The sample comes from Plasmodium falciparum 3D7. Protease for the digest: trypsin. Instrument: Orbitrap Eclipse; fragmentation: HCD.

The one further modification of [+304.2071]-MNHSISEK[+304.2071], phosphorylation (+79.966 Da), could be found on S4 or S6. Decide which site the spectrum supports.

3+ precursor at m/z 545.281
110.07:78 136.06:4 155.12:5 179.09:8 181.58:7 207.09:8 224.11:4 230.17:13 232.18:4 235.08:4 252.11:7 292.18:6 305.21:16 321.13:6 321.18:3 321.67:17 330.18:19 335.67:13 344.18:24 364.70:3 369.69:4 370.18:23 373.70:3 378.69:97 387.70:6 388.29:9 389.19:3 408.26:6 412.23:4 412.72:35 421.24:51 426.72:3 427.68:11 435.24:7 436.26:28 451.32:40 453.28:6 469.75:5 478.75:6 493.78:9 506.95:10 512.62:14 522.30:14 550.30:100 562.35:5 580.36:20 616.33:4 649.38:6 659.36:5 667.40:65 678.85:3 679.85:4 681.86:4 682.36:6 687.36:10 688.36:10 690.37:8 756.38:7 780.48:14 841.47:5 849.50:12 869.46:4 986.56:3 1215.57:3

Agreement with b4++ at 427.68, y3 at 667.40 and y4 at 780.48 is found for S4 but not for S6. The modified residue is S4: [+304.2071]-MNHS[+79.9663]ISEK[+304.2071].

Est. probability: 0.99
Fragment ions: 550.30 b2, 378.69 b4-H3PO4++, 110.07 imm(H), 667.40 y3, 451.32 y1, 436.26 b1, 344.18 b3++, 580.36 y2, 305.21 intact tag, 522.30 a2, 780.48 y4, 512.62 parent-H3PO4+++, 335.67 b3-NH3++, 849.50 y5-H3PO4, 427.68 b4++, 687.36 b3, 493.78 y6-H3PO4++, 756.38 b4-H3PO4, 252.11 internal NH, 435.24 b5-H3PO4++, 478.75 b6-H3PO4++, 408.26 a1, 649.38 y3-H2O, 562.35 y2-H2O, 659.36 a3, 869.46 b5-H3PO4, 224.11 internal NH-CO, 986.56 y6-H3PO4